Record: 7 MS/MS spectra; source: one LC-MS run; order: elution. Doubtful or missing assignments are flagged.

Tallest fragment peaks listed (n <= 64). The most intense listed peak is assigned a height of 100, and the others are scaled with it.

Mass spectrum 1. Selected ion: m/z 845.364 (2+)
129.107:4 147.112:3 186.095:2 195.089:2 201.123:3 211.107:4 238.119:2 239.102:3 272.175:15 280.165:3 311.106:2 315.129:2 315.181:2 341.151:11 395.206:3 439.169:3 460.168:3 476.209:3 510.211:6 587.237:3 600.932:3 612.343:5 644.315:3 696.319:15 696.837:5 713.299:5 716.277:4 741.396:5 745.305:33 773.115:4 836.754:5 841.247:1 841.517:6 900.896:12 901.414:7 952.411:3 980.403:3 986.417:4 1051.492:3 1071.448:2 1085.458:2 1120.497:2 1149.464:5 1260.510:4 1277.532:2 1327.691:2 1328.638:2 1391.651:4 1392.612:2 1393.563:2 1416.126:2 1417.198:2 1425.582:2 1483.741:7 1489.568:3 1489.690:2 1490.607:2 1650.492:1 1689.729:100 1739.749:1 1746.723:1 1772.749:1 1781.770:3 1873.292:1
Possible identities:
* VTPDQYM(+15.99)ESLAS(+79.97)PR (0.99)
PTMs: oxidation on M7 and phosphorylation on S12
Interpreted peaks:
y2 +PR 272.175
y3 +S(+79.97) 439.169
y4 +A 510.211
y8 986.417
y9 +Y 1149.464
y10 +Q 1277.532
y12(2+) +PD 745.305
b2 +VT 201.123
b8 980.403
y6-98 612.343
y7-98 741.396
y9-98 1051.492
y10-17 1260.510
y12-98 1391.651
y12-98(2+) 696.319
b3-18 280.165
a8 952.411
prec 1689.729

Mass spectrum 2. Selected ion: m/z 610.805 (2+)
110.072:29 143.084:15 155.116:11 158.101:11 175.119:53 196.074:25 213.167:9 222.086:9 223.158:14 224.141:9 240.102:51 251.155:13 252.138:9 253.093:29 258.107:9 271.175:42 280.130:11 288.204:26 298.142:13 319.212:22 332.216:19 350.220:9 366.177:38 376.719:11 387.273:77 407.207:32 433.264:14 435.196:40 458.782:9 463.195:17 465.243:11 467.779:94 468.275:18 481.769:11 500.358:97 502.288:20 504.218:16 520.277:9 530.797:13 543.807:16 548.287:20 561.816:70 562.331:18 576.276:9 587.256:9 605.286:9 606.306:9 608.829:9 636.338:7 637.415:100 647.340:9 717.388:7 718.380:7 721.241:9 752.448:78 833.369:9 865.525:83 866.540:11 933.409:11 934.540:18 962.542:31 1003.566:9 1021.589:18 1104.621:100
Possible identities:
* TSS(+79.97)LDHIVLR (0.95)
PTMs: phosphorylation on S3
Interpreted peaks:
y1 +R 175.119
y2 +L 288.204
y3 +V 387.273
y4 +I 500.358
y5 +H 637.415
y5(2+) 319.212
y6 +D 752.448
y6(2+) 376.719
y7 +L 865.525
y7(2+) 433.264
b8 933.409
y2-17 271.175
y8-98 934.540
y8-98(2+) 467.779
y9-98 1021.589
b3-98 258.107
prec-98(2+) 561.816
internal DH 253.093
internal HIV 350.220
internal LDH 366.177
Imm-H 110.072

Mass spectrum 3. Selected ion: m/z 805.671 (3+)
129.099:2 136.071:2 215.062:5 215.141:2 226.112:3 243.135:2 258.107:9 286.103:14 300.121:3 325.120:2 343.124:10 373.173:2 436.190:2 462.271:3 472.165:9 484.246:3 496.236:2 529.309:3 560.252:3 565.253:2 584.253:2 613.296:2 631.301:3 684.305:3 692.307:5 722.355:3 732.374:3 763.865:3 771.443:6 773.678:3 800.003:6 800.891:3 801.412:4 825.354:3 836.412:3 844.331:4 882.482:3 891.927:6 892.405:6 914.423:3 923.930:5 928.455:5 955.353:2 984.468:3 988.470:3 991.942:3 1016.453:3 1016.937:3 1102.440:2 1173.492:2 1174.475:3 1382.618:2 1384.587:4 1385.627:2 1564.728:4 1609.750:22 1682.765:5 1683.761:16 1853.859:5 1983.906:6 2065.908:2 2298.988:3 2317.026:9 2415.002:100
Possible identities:
* (+42.01)-GDAGEY(+79.97)SSGPDRHELEASLM(+15.99)R (0.30)
* (+42.01)-GDAGEYSS(+79.97)GPDRHELEASLM(+15.99)R (0.30)
* (+42.01)-GDAGEYS(+79.97)SGPDRHELEASLM(+15.99)R (0.30)
Interpreted peaks for the leading candidate:
y6 722.355
y13(2+) 763.865
b2 +(+42.01)-GD 215.062
b3 +A 286.103
b4 +G 343.124
b5 +E 472.165
y5-64 529.309
y15-18 1682.765
y15-17 1683.761
b4-18 325.120
a3 258.107
prec-17(3+) 800.003

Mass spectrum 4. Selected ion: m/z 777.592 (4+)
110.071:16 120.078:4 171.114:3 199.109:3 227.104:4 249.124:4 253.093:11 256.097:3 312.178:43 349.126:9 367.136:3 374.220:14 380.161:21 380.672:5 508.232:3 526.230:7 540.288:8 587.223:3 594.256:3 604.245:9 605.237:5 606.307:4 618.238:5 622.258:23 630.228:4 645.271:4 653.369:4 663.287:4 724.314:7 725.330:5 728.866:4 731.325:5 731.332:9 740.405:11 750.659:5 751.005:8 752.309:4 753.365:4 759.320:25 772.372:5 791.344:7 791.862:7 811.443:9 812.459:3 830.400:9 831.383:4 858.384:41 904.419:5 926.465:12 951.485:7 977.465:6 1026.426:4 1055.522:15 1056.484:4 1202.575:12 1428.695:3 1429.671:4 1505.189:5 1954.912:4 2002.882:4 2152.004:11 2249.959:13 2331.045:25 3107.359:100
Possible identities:
* HDNPSAHVPTPTSGS(+79.97)NPEFEDASLIDHR (0.40)
* HDNPSAHVPTPTS(+79.97)GSNPEFEDASLIDHR (0.40)
* HDNPSAHVPTPT(+79.97)SGSNPEFEDASLIDHR (0.20)
Interpreted peaks for the leading candidate:
y2 +HR 312.178
y4 +ID 540.288
y5 +L 653.369
y6 +S 740.405
y7 +A 811.443
y8 +D 926.465
y9 +E 1055.522
y10 +F 1202.575
y18(2+) 1026.426
y20 +PT 2249.959
y20(3+) 750.659
b2 +HD 253.093
b3 +N 367.136
b6 +PSA 622.258
b7 +H 759.320
b7(2+) 380.161
b8 +V 858.384
b10 +PT 1056.484
y20-98 2152.004
y21-18 2331.045
b3-18 349.126
b6-18 604.245
b6-17 605.237
b16-98(2+) 791.344
a7 731.325
prec 3107.359
internal PT-28 171.114
internal PT 199.109
internal PE 227.104
internal PEFED 618.238
Imm-H 110.071
Imm-F 120.078

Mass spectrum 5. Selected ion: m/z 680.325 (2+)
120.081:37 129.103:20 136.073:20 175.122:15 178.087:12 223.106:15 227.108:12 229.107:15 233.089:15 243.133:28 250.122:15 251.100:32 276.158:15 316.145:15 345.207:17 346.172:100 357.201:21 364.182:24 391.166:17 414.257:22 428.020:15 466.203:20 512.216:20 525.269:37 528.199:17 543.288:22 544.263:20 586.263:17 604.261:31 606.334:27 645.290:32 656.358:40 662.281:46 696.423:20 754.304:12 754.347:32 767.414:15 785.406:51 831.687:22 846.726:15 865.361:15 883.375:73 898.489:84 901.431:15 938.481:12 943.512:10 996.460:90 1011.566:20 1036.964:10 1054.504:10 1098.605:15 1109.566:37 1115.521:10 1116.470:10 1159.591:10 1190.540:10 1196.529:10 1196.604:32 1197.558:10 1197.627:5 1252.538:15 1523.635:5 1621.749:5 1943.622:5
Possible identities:
* YSLLEIES(+79.97)PTK (0.95)
PTMs: phosphorylation on S8
Interpreted peaks:
y3 +PTK 345.207
y4 +S(+79.97) 512.216
y6 +IE 754.347
y7 +E 883.375
y8 +L 996.460
y9 +L 1109.566
y10 +S 1196.604
b2 +YS 251.100
b3 +L 364.182
y1-18 129.103
y5-98 543.288
y6-98 656.358
y7-98 785.406
y7-18 865.361
y8-98 898.489
y9-98 1011.566
y10-98 1098.605
b2-18 233.089
b3-18 346.172
a2 223.106
internal LE 243.133
Imm-Y 136.073

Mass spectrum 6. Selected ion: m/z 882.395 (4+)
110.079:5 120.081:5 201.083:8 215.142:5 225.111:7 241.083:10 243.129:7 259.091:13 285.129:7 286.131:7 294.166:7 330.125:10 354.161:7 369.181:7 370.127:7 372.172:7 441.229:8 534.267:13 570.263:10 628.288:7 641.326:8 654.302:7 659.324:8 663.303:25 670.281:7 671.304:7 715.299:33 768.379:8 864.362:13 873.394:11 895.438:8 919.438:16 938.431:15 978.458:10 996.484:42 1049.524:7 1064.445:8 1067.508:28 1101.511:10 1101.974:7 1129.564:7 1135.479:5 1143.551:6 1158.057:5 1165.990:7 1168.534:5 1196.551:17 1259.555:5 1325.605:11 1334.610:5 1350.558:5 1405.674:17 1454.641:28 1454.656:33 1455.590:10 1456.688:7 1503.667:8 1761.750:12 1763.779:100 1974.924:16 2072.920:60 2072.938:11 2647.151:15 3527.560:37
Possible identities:
* DLDFHSPAIAEEEPTIEEPAAEAAAS(+79.97)NHEDLK (0.90)
PTMs: phosphorylation on S26
Interpreted peaks:
y5 641.326
y9 1064.445
y10 +A 1135.479
y14 1503.667
y16 +EE 1761.750
y19 +PTI 2072.920
y21(2+) +EE 1165.990
b6 715.299
b9 +PAI 996.484
b10 +A 1067.508
b10(2+) 534.267
b11 +E 1196.551
b12 +E 1325.605
b12(2+) 663.303
b13 +E 1454.641
y6-18(2+) 369.181
y8-98 895.438
y14-98 1405.674
y19-98 1974.924
b9-18 978.458
b10-18 1049.524
b12-18(2+) 654.302
prec(2+) 1763.779
internal EE-18 241.083
internal EE 259.091
Imm-F 120.081

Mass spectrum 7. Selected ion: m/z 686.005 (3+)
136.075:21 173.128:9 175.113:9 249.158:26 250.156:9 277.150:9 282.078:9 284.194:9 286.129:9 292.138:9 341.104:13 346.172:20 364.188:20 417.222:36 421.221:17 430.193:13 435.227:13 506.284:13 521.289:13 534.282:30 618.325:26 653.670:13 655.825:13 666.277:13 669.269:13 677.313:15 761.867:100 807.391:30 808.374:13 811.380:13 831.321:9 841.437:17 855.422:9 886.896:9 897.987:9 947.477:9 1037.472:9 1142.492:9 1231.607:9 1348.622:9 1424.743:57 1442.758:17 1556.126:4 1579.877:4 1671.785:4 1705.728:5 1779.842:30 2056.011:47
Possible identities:
* YISAVPPPTRS(+79.97)PPHVSDR (0.75)
* YISAVPPPT(+79.97)RSPPHVSDR (0.05)
* YISAVPPPTRSPPHVS(+79.97)DR (0.05)
Interpreted peaks for the leading candidate:
y7 807.391
y13(2+) 761.867
y14(2+) +V 811.380
y16 +SA 1779.842
b2 +YI 277.150
b3 +S 364.188
b4 +A 435.227
b5 +V 534.282
y13-98 1424.743
y16-98(2+) 841.437
y17-98(2+) 897.987
b3-18 346.172
b11-18 1231.607
a2 249.158
Imm-Y 136.075

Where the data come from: Recorded for this sample: organism: Physcomitrella patens. Digestion was done with trypsin. The instrument was TripleTOF 5600.